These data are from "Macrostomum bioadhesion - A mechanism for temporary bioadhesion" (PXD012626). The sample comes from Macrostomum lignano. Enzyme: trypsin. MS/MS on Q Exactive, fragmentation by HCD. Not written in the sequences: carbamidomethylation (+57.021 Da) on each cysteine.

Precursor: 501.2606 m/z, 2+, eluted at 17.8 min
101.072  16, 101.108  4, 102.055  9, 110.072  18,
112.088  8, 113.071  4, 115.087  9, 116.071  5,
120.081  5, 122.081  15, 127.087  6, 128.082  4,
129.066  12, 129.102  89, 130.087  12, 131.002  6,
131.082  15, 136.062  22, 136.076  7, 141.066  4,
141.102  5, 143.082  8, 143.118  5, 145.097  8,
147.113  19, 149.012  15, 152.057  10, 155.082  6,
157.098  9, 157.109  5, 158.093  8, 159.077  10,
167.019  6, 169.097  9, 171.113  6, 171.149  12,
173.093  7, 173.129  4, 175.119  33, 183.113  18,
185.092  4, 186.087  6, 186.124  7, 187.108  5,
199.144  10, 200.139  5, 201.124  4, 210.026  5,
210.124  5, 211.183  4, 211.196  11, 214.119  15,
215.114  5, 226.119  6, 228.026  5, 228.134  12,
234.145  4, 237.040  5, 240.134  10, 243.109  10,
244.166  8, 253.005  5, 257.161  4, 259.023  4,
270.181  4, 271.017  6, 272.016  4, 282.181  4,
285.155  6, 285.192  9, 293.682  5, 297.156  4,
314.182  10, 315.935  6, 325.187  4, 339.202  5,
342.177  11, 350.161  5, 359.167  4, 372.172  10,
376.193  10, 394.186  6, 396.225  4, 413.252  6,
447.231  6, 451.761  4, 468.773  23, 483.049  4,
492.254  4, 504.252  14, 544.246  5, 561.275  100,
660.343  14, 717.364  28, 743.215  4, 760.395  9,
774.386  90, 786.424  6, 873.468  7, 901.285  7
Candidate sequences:
#1 GAVGGVGGAGGSR (prob. 0.99)
Modified residues: none; Elemental formula: C39H68N16O15; Share of listed intensity explained: 41%; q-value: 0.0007
Assigned peaks:
* 101.07 = a2
* 112.09 = Imm-R-NH3
* 129.07 = b2
* 157.11 = y1-H2O
* 158.09 = y1-NH3
* 175.12 = y1
* 186.09 = internal GGA
* 200.14 = a3
* 210.12 = b3-H2O
* 214.12 = internal VGG
* 228.13 = b3
* 243.11 = internal GGAG
* 257.16 = a4
* 285.16 = b4
* 314.18 = a5
* 342.18 = b5
* 359.17 = y4-NH3
* 376.19 = y4
* 447.23 = y5
* 492.25 = precursor-H2O++
* 504.25 = y6
* 544.25 = y7-NH3
* 561.28 = y7
* 660.34 = y8
* 717.36 = y9
* 774.39 = y10